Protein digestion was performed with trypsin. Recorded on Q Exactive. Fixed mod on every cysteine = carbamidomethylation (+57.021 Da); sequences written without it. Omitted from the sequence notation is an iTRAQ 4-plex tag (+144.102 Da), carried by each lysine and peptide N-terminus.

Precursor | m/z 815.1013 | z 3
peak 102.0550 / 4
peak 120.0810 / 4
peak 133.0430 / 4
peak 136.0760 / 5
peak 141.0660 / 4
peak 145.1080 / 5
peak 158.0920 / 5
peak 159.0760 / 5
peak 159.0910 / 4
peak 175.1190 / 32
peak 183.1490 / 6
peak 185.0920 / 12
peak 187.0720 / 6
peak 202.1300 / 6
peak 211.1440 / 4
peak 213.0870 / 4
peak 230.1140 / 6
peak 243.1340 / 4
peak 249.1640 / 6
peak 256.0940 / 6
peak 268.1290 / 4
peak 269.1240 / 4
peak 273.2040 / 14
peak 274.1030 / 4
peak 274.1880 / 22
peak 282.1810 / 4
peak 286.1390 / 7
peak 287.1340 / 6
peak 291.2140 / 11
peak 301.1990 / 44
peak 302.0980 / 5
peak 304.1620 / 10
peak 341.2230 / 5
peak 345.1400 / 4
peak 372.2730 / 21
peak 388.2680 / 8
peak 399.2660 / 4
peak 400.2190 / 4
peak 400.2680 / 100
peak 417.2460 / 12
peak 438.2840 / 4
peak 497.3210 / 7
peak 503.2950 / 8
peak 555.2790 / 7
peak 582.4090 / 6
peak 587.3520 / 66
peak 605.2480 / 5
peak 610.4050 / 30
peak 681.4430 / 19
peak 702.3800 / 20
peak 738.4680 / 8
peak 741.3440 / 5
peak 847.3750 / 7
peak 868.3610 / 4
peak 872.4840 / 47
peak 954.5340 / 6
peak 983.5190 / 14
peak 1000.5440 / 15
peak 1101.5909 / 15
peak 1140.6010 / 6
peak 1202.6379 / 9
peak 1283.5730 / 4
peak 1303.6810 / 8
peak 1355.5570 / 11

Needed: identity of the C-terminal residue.
Arginine (R)

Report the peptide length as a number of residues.
Residue count: 23.

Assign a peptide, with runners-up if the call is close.
GVVPLAGTDGETTTQGLDGLLER
Estimated confidence: secure, 99%

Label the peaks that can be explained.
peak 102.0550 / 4 immonium E
peak 120.0810 / 4 ?
peak 133.0430 / 4 ?
peak 136.0760 / 5 ?
peak 141.0660 / 4 int(GT-H2O)
peak 145.1080 / 5 whole tag
peak 158.0920 / 5 y1-NH3
peak 159.0760 / 5 int(GT)
peak 159.0910 / 4 ?
peak 175.1190 / 32 y1
peak 183.1490 / 6 int(PL-CO)
peak 185.0920 / 12 ?
peak 187.0720 / 6 int(GE)
peak 202.1300 / 6 b1
peak 211.1440 / 4 int(PL)
peak 213.0870 / 4 ?
peak 230.1140 / 6 int(TQ)
peak 243.1340 / 4 int(LE)
peak 249.1640 / 6 ?
peak 256.0940 / 6 int(GTD-H2O)
peak 268.1290 / 4 ?
peak 269.1240 / 4 ?
peak 273.2040 / 14 a2
peak 274.1030 / 4 int(GTD)
peak 274.1880 / 22 ?
peak 282.1810 / 4 int(PLA)
peak 286.1390 / 7 int(GLD)
peak 287.1340 / 6 y2-NH3
peak 291.2140 / 11 ?
peak 301.1990 / 44 b2
peak 302.0980 / 5 int(DGE)
peak 304.1620 / 10 y2
peak 341.2230 / 5 ?
peak 345.1400 / 4 int(AGTD)
peak 372.2730 / 21 a3
peak 388.2680 / 8 ?
peak 399.2660 / 4 ?
peak 400.2190 / 4 y3-NH3
peak 400.2680 / 100 b3
peak 417.2460 / 12 y3
peak 438.2840 / 4 ?
peak 497.3210 / 7 b4
peak 503.2950 / 8 ?
peak 555.2790 / 7 int(PLAGTD)
peak 582.4090 / 6 a5
peak 587.3520 / 66 y5
peak 605.2480 / 5 ?
peak 610.4050 / 30 b5
peak 681.4430 / 19 b6
peak 702.3800 / 20 y6
peak 738.4680 / 8 b7
peak 741.3440 / 5 ?
peak 847.3750 / 7 ?
peak 868.3610 / 4 ?
peak 872.4840 / 47 y8
peak 954.5340 / 6 b9
peak 983.5190 / 14 y9-NH3
peak 1000.5440 / 15 y9
peak 1101.5909 / 15 y10
peak 1140.6010 / 6 b11
peak 1202.6379 / 9 y11
peak 1283.5730 / 4 ?
peak 1303.6810 / 8 y12
peak 1355.5570 / 11 ?

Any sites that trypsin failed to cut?
There are none.

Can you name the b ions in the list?
b1, b2, b3, b4, b5, b6, b7, b9 and b11.